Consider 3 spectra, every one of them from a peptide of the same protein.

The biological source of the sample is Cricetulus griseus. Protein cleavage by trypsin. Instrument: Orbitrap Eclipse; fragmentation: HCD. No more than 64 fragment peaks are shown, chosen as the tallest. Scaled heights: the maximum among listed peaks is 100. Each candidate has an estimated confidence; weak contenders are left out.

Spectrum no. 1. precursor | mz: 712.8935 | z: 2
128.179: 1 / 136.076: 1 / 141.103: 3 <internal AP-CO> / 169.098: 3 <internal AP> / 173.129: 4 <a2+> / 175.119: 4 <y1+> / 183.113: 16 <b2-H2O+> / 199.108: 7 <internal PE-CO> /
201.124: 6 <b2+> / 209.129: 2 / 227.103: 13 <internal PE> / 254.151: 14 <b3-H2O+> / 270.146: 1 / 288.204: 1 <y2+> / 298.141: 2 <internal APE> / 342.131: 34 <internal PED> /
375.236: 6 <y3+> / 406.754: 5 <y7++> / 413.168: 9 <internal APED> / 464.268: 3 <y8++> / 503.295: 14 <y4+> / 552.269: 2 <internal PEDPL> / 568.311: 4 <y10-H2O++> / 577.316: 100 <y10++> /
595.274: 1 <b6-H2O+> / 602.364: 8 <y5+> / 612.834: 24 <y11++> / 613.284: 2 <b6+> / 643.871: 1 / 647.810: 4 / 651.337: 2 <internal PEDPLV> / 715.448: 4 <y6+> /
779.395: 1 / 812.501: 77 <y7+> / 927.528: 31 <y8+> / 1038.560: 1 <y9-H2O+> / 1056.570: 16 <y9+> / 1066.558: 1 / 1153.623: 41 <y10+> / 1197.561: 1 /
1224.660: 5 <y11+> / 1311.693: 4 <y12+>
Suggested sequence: LSAPEDPLVQSLR [confident, 99%]

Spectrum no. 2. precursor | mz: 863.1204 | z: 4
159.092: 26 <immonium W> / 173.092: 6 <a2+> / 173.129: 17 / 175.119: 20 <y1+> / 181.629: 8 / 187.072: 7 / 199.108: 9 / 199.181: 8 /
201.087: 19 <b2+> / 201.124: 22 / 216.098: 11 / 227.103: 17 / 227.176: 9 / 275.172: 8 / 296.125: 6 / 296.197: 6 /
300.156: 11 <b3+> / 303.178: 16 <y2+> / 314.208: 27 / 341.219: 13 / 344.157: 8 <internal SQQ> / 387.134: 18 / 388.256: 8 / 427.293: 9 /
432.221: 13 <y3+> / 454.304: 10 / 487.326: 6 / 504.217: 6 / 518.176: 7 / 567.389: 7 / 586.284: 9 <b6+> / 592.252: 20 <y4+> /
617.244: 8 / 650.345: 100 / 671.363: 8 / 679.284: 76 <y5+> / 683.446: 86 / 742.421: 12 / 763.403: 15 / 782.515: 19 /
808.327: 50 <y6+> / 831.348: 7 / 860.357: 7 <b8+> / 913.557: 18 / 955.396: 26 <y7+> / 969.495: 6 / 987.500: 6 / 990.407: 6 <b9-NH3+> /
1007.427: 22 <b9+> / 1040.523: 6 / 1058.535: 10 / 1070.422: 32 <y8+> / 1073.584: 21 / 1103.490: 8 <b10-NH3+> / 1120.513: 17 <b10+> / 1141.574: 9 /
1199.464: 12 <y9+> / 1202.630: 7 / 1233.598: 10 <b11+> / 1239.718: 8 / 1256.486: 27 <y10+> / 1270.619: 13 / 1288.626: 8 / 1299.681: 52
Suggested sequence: AEVSQAC[Carbamidomethyl]NFLLSQQMADGGWGEDFESC[Carbamidomethyl]EQR [confident, 99%]
Probably mixed in: SILIDESTQATEPEC[Carbamidomethyl]MVPVVLGAK, charge 3, m/z 863.11; its peaks: b2+ 201.12, y3+ 275.17, b3+ 314.21, y4+ 388.26, b4+ 427.29, y5+ 487.33, b6+ 671.36, y7+ 683.45, y8+ 782.52, y9+ 913.56, b9+ 987.50, b10+ 1058.54, y10+ 1073.58, y11+ 1202.63, b12+ 1288.63, y12+ 1299.68

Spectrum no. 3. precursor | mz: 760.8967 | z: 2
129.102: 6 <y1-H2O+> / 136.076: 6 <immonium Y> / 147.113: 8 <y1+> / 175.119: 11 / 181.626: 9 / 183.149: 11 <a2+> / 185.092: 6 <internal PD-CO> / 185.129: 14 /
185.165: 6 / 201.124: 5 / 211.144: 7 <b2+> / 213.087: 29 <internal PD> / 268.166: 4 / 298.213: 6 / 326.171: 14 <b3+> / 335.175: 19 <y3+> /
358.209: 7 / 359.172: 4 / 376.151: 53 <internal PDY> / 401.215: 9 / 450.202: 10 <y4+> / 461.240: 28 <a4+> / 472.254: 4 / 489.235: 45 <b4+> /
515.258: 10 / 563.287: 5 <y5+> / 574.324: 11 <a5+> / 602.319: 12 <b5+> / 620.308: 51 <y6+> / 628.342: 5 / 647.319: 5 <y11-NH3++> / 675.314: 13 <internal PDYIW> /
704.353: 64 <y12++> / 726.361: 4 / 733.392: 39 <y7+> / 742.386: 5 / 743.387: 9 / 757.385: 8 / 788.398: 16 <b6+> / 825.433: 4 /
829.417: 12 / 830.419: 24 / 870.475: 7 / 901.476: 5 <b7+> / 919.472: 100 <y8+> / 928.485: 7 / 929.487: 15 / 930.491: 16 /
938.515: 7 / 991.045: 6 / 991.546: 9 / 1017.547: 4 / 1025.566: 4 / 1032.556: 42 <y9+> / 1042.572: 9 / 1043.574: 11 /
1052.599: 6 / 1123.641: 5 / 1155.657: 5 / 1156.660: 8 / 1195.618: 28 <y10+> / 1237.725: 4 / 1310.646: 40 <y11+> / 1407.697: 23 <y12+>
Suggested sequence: IPDYIWLGLDGMK [confident, 99%]

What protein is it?
Terpene cyclase/mutase family member (Lss, G3H8Y0).

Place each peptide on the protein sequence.
LSAPEDPLVQSLR (250-262), IPDYIWLGLDGMK (367-379), AEVSQACNFLLSQQMADGGWGEDFESCEQR (612-641).

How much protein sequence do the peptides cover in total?
56/734 residues (8%).